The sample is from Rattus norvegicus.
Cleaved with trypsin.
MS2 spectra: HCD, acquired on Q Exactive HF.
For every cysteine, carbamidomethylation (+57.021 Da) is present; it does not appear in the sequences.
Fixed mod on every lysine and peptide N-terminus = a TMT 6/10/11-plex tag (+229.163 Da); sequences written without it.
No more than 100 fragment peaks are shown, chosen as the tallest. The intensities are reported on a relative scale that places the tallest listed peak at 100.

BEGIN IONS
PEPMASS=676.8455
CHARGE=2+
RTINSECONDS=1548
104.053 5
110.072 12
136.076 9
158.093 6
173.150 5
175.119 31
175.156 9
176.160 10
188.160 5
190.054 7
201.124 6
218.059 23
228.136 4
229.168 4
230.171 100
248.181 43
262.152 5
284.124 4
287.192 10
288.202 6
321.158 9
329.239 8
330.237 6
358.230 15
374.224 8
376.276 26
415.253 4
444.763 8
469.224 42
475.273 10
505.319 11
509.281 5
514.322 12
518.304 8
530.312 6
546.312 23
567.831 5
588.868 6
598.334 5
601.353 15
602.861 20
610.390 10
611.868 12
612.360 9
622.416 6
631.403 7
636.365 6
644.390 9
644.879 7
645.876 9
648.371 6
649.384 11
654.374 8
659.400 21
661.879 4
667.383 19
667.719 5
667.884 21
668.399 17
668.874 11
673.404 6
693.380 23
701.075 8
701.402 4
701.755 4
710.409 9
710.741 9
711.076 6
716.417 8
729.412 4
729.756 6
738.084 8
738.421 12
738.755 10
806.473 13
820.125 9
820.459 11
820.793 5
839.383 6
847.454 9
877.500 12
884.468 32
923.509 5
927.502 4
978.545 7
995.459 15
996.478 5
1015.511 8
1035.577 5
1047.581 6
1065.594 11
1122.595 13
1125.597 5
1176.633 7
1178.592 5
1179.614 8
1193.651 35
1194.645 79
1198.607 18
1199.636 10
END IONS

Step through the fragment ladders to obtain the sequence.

At charge 2+, a precursor m/z of 676.8455 gives a neutral mass of 1351.676 Da.

From the C-terminus, the y series, with water plus one proton (19.018) as its origin:
y1 175.119: +156.101 = R
y3 469.224: +294.105 = a mass that would fit F + M(+15.99), or M + Y
y ion 839.383: +370.159 = unidentified residues
y ion 995.459: +156.076 = a mass that would fit G + V
From the final y ion to the full peptide (MH+): 357.22 = Q with the terminal +229.16

b ladder, read from the N-terminal end, beginning with a proton (1.007):
b1 358.230: +357.223 = Q with the terminal +229.16
b2 415.253: +57.023 = G
b3 514.322: +99.069 = V
b4 601.353: +87.031 = S
b ion 884.468: +283.115 = a mass that would fit P + W
b ion 1015.511: +131.043 = M
b ion 1178.592: +163.081 = Y
What remains between the final b ion and the whole peptide (MH+, less water)? 156.08 = R

Putting the steps together: QGVS[283.115 Da]MYR. This is not a full sequence.

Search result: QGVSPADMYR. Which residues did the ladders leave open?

283.115: PAD, 283.117 by calculation
The whole peptide comes to 1351.676 Da, against 1351.676 measured.

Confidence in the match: 0.99
Fragment assignments:
104.053 M immonium
136.076 Y immonium
158.093 y1-NH3
175.119 y1
230.171 cleaved tag
321.158 y2-NH3
330.237 a1
358.230 b1
415.253 b2
469.224 y3
514.322 b3
601.353 b4
839.383 y7
884.468 b7
995.459 y9
1015.511 b8
1178.592 b9